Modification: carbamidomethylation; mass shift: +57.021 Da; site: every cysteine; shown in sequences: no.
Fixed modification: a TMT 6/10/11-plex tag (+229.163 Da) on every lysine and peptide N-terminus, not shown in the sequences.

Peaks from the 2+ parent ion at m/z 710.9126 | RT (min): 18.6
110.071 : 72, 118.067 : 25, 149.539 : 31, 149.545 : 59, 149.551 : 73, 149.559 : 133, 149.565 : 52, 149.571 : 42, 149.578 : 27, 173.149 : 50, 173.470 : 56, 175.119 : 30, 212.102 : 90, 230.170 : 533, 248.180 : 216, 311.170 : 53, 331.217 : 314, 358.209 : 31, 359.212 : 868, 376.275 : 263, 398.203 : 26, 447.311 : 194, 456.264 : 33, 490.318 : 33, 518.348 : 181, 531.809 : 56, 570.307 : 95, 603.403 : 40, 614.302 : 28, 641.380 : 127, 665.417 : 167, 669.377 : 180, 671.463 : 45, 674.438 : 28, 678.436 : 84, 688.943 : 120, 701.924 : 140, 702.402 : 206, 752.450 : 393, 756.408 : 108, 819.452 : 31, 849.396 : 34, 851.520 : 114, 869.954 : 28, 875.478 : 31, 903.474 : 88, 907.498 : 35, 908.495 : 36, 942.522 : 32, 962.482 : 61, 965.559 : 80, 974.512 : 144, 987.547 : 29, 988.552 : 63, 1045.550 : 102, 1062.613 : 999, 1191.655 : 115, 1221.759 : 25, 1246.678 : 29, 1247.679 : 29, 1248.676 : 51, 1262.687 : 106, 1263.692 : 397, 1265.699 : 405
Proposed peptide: EPNVSFAAK
Assignment confidence: high, 99%
Other candidates: none found
Monoisotopic mass: 1419.8128 Da
Share of listed intensity explained: 65%
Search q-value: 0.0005
Precursor neutral mass: 1419.811 Da
Residues whose order the peaks leave open: none
Labelled peaks: 1062.613 y8 | 359.212 b1 | 230.170 intact tag | 752.450 y5 | 331.217 a1 | 376.275 y1 | 702.402 parent-NH3^2 | 447.311 y2 | 518.348 y3 | 669.377 b4 | 665.417 y4 | 974.512 b7 | 641.380 a4 | 851.520 y6 | 756.408 b5 | 1045.550 b8 | 570.307 b3 | 212.102 int(PN) | 903.474 b6 | 965.559 y7 | 531.809 y8^2 | 311.170 int(PNV) | 456.264 b2 | 875.478 a6 | 398.203 int(PNVS)

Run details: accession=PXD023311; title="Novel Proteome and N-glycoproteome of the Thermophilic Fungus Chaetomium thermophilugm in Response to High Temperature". In terms of species, the sample is from Thermochaetoides thermophila. Experimental condition: strain: CGMCC 3.17990; material: mycelium; medium: CCM medium; time: 3 days growth; temperature: 30, 50 and 55 °C mixed in one TMT set; fraction: 5. Digested with trypsin. MS2 spectra: HCD, acquired on Q Exactive Plus.